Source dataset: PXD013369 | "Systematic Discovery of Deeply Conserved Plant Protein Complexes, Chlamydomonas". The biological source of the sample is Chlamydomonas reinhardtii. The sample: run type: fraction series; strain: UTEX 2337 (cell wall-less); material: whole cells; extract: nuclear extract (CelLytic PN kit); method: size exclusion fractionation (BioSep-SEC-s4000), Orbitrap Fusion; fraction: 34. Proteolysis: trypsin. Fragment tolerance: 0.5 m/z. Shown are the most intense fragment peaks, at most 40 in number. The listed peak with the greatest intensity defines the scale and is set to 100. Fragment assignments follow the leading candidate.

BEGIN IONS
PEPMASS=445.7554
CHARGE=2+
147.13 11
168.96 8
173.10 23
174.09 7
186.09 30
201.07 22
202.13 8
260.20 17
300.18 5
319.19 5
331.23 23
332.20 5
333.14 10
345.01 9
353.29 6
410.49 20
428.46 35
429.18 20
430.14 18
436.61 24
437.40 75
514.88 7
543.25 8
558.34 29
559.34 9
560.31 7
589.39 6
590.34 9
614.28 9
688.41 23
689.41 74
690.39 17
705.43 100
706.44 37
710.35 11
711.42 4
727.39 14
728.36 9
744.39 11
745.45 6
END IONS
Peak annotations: 147.13 y1, 260.20 y2, 331.23 y3, 558.34 y5, 705.43 y6, 353.29 y6++, 410.49 y7++, 186.09 b2, 333.14 b3, 560.31 b5, 744.39 b7, 688.41 y6-NH3, 168.96 b2-NH3, 429.18 b4-H2O, 543.25 b5-NH3, 614.28 b6-NH3, 727.39 b7-NH3, 436.61 p-H2O++, 559.34 y5 isotope, 706.44 y6 isotope, 745.45 b7 isotope
Peptide matches:
1. ANFNIALK (very high, 99%)
Matched intensity: 55% | From protein: Uncharacterized protein (CHLRE_03g176100v5, A8IDY8) | Taxon: Chlamydomonas reinhardtii | Residues whose order the peaks leave open: N4-I5